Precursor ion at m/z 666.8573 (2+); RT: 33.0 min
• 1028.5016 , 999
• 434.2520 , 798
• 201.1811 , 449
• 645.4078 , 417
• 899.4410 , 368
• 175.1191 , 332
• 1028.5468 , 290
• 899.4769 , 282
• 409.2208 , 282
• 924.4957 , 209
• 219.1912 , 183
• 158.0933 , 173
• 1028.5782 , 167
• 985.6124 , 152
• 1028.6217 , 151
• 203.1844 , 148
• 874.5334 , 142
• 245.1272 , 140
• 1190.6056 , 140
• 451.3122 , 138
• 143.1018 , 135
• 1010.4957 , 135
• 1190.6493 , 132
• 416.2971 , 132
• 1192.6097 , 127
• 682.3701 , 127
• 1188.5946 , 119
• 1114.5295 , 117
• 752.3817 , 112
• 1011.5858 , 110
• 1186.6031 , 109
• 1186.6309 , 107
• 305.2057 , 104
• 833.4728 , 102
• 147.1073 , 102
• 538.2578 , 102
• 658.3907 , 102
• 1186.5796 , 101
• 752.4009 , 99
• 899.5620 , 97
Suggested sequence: [+304.2054]-EFTLEFSR
Confidence: 0.99
Chemical formula: C54[13C]7H93N14[15N]O18
Cleavages seen: 6 of 7
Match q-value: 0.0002
Precursor neutral mass: 1331.700 Da
Order taken from the database: F6-S7
Assignments:
• 1028.5016 , 999 [?]
• 434.2520 , 798 [b1]
• 201.1811 , 449 [?]
• 645.4078 , 417 [?]
• 899.4410 , 368 [?]
• 175.1191 , 332 [y1]
• 1028.5468 , 290 [?]
• 899.4769 , 282 [y7]
• 409.2208 , 282 [y3]
• 924.4957 , 209 [b5]
• 219.1912 , 183 [?]
• 158.0933 , 173 [y1-NH3]
• 1028.5782 , 167 [?]
• 985.6124 , 152 [?]
• 1028.6217 , 151 [?]
• 203.1844 , 148 [?]
• 874.5334 , 142 [?]
• 245.1272 , 140 [y2-NH3]
• 1190.6056 , 140 [?]
• 451.3122 , 138 [?]
• 143.1018 , 135 [?]
• 1010.4957 , 135 [?]
• 1190.6493 , 132 [?]
• 416.2971 , 132 [?]
• 1192.6097 , 127 [?]
• 682.3701 , 127 [b3]
• 1188.5946 , 119 [?]
• 1114.5295 , 117 [?]
• 752.3817 , 112 [?]
• 1011.5858 , 110 [?]
• 1186.6031 , 109 [?]
• 1186.6309 , 107 [?]
• 305.2057 , 104 [?]
• 833.4728 , 102 [?]
• 147.1073 , 102 [?]
• 538.2578 , 102 [y4]
• 658.3907 , 102 [?]
• 1186.5796 , 101 [?]
• 752.4009 , 99 [y6]
• 899.5620 , 97 [?]

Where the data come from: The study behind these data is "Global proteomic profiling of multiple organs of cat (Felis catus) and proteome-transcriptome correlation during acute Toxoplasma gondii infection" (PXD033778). The sample derives from Felis catus. Sample details: time: 7 days post-infection. Digestion of the proteins employed trypsin. Instrument for these spectra: TripleTOF 5600.